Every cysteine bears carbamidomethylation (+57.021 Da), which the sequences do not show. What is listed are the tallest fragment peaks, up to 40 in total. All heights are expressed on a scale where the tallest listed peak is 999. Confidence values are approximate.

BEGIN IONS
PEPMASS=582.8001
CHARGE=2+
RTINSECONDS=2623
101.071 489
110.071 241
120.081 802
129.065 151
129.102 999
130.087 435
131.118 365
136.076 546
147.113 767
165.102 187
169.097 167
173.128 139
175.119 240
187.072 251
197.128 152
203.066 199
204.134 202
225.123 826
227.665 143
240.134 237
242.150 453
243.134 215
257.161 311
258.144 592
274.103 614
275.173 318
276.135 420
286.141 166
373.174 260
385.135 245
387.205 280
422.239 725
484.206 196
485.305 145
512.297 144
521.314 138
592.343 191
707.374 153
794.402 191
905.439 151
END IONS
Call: [Acetyl]-SLQSDAVFQK (confident, 99%)
Modified residues: acetylation on the N-terminus
Theoretical neutral mass: 1163.5823 Da
Precursor mass error: +2.9 ppm
Taxon: Drosophila melanogaster
Order taken from the database: S1-L2
Peak identities: y1 (147.113), y2 (275.173), y3 (422.239), y4 (521.314), y5 (592.343), y6 (707.374), y7 (794.402), b2 (243.134), y1-H2O (129.102), y1-NH3 (130.087), y2-H2O (257.161), y2-NH3 (258.144), y8-NH3 (905.439), b2-H2O (225.123), int DA (187.072), int SD (203.066), int LQ (242.150), int SDA (274.103), int FQ (276.135), int DAV (286.141), int SDAV (373.174), immonium Q (101.071), immonium F (120.081)

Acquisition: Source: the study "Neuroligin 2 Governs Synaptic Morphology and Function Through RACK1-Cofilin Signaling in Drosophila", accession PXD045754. The specimen is from Drosophila melanogaster. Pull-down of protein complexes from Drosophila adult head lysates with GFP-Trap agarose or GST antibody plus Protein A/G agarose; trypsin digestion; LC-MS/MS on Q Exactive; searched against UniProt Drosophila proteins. Proteolytic enzyme: trypsin. MS/MS on Q Exactive, fragmentation by HCD.